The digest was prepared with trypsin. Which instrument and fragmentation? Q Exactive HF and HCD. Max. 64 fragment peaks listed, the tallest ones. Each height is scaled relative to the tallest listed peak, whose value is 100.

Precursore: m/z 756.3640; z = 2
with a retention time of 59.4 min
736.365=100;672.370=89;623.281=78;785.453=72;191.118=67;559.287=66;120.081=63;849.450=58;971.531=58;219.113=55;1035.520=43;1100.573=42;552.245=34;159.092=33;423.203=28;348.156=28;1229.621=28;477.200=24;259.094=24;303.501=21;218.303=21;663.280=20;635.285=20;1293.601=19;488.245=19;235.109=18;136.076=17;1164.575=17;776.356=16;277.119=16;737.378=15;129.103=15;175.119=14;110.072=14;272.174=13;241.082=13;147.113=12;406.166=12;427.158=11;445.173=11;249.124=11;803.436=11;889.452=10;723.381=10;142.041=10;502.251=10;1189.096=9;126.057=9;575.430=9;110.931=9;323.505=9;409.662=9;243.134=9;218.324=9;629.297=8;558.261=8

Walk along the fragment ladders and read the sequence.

For the precursor at m/z 756.3640 in charge state 2+, the neutral mass is 1510.713 Da.

Reading the y ions from the C-terminus, with water plus a proton (19.018) as the start:
y1 175.119: +156.101 = R
y3 423.203: +248.084 = perhaps M(+15.99) + T (order unknown)
y4 552.245: +129.042 = E
y5 623.281: +71.036 = A
y6 736.365: +113.084 = L/I
y7 849.450: +113.085 = L/I
y8 1035.520: +186.070 = W
y9 1164.575: +129.055 = E
y10 1293.601: +129.026 = E
MH+ - last y ion: 218.12 = perhaps A + F (order unknown)

The b series goes from the N-terminus, and its starting value is a proton (1.007):
b2 219.113: +218.106 = perhaps A + F (order unknown)
b3 348.156: +129.043 = E
b4 477.200: +129.044 = E
b5 663.280: +186.080 = W
b6 776.356: +113.076 = L/I
b7 889.452: +113.096 = L/I

These singly charged ions give only part of the sequence: <218.106>EEWLLAE<248.084>R. L = Leu or Ile.

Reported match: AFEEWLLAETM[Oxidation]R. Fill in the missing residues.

- AF: calculated 218.106, observed 218.106
- TM[Oxidation]: calculated 248.083, observed 248.084
The whole peptide comes to 1510.713 Da, against 1510.713 measured.

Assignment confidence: secure
Fragment assignments: {"imm. F": 120.081, "imm. W": 159.092, "y1": 175.119, "a2": 191.118, "b2": 219.113, "int EE-H2O": 241.082, "int FE-CO": 249.124, "int EE": 259.094, "int FE": 277.119, "b3": 348.156, "y3": 423.203, "int EEW-H2O": 427.158, "int EEW": 445.173, "b4": 477.200, "y4-CH4SO": 488.245, "y4": 552.245, "y5-CH4SO": 559.287, "y5": 623.281, "a5": 635.285, "b5": 663.280, "y6-CH4SO": 672.370, "y6": 736.365, "b6": 776.356, "y7-CH4SO": 785.453, "y7": 849.450, "b7": 889.452, "y8-CH4SO": 971.531, "y8": 1035.520, "y9-CH4SO": 1100.573, "y9": 1164.575, "y10-CH4SO": 1229.621, "y10": 1293.601}